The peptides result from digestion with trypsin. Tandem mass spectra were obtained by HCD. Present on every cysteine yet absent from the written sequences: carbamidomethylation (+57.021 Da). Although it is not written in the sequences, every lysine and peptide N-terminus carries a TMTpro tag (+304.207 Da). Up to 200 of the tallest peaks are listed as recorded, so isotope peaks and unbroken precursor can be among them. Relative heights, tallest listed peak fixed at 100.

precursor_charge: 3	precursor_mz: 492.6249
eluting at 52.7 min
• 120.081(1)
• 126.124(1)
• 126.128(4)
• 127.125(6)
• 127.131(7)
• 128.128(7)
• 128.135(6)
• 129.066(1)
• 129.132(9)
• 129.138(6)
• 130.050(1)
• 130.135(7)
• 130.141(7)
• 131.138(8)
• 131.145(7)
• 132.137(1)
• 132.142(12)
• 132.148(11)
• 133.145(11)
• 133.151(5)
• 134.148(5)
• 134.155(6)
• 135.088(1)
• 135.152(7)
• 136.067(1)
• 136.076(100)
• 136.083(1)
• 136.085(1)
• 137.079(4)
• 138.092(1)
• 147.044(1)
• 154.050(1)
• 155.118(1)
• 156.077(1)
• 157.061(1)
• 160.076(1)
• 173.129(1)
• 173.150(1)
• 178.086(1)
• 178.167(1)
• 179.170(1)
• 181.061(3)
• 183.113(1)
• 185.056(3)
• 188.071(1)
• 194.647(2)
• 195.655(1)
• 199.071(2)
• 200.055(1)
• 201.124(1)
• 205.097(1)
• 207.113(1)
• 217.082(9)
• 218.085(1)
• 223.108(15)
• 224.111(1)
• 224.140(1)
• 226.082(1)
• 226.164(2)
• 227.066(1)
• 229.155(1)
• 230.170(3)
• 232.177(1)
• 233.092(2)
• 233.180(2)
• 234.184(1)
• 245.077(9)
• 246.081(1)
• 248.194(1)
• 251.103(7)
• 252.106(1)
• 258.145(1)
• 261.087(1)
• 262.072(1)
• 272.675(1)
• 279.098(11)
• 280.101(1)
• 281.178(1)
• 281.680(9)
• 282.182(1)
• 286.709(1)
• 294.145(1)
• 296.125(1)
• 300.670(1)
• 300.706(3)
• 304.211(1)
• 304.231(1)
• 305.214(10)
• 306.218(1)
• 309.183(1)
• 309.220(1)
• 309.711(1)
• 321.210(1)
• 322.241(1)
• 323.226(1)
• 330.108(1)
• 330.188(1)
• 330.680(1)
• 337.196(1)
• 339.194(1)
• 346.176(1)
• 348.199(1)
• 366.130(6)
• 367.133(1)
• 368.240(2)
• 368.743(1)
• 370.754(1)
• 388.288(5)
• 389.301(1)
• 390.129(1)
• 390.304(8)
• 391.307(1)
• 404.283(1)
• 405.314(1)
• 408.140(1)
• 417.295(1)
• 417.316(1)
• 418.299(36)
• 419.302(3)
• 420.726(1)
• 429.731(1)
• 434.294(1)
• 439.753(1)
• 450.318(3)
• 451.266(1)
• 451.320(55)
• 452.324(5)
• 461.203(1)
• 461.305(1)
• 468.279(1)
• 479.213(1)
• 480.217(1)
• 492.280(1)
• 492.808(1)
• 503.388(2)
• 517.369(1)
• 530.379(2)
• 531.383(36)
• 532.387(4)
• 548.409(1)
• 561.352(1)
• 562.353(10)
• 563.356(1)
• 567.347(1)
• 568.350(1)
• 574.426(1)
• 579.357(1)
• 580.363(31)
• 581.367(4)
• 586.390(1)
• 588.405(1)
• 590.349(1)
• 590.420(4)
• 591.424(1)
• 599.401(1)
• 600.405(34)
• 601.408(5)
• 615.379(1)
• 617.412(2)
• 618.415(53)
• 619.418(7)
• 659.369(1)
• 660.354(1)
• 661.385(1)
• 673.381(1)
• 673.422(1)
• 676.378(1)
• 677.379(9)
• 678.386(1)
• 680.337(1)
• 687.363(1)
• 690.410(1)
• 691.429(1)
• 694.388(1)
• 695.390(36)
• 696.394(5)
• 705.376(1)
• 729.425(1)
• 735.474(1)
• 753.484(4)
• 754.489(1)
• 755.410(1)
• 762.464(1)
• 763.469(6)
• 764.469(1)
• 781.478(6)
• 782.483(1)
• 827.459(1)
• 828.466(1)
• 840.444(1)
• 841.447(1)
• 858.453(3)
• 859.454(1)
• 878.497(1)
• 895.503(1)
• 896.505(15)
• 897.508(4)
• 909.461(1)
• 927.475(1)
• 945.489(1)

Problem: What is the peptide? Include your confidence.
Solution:
#1 ILSYDEK, firm

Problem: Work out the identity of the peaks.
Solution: y(1) at 451.320, y(1)^2 at 226.164, y(2) at 580.363, y(3) at 695.390, y(3)^2 at 348.199, y(4) at 858.453, y(4)^2 at 429.731, y(5) at 945.489, b(1) at 418.299, b(2) at 531.383, b(3) at 618.415, b(4) at 781.478, b(5) at 896.505, y(1)-NH3 at 434.294, y(2)-H2O at 562.353, y(2)-H2O^2 at 281.680, y(3)-H2O at 677.379, y(3)-H2O^2 at 339.194, y(4)-H2O at 840.444, y(4)-H2O^2 at 420.726, y(5)-H2O at 927.475, b(3)-H2O at 600.405, b(4)-H2O at 763.469, b(5)-H2O at 878.497, a(1) at 390.304, a(2) at 503.388, a(3) at 590.420, a(4) at 753.484, LS-CO internal at 173.129, LS-H2O internal at 183.113, LS internal at 201.124, DE-CO internal at 217.082, SY-CO internal at 223.108, DE-H2O internal at 227.066, SY-H2O internal at 233.092, DE internal at 245.077, SY internal at 251.103, YD internal at 279.098, SYD internal at 366.130, YDE-H2O internal at 390.129, YDE internal at 408.140, LSYD internal at 479.213, immonium Y at 136.076, tag ion at 305.214, tag reporter at 126.124, tag reporter at 126.128, tag reporter at 127.125, tag reporter at 127.131, tag reporter at 128.128, tag reporter at 128.135, tag reporter at 129.132, tag reporter at 129.138, tag reporter at 130.135, tag reporter at 130.141, tag reporter at 131.138, tag reporter at 131.145, tag reporter at 132.137, tag reporter at 132.142, tag reporter at 132.148, tag reporter at 133.145, tag reporter at 133.151, tag reporter at 134.148, tag reporter at 134.155, tag reporter at 135.152, immonium Y M+1 at 137.079, DE-CO internal M+1 at 218.085, SY-CO internal M+1 at 224.111, DE internal M+1 at 246.081, SY internal M+1 at 252.106, YD internal M+1 at 280.101, y(2)-H2O^2 M+1 at 282.182, tag ion M+1 at 306.218, SYD internal M+1 at 367.133, a(1) M+1 at 391.307, b(1) M+1 at 419.302, y(1) M+1 at 452.324, LSYD internal M+1 at 480.217, b(2) M+1 at 532.387, y(2)-H2O M+1 at 563.356, y(2) M+1 at 581.367, a(3) M+1 at 591.424, b(3)-H2O M+1 at 601.408, b(3) M+1 at 619.418, y(3)-H2O M+1 at 678.386, y(3) M+1 at 696.394, a(4) M+1 at 754.489, b(4)-H2O M+1 at 764.469, b(4) M+1 at 782.483, y(4)-H2O M+1 at 841.447, y(4) M+1 at 859.454, b(5) M+1 at 897.508

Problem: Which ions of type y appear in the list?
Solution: y1, y2, y3, y4 and y5.

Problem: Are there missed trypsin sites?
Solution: No.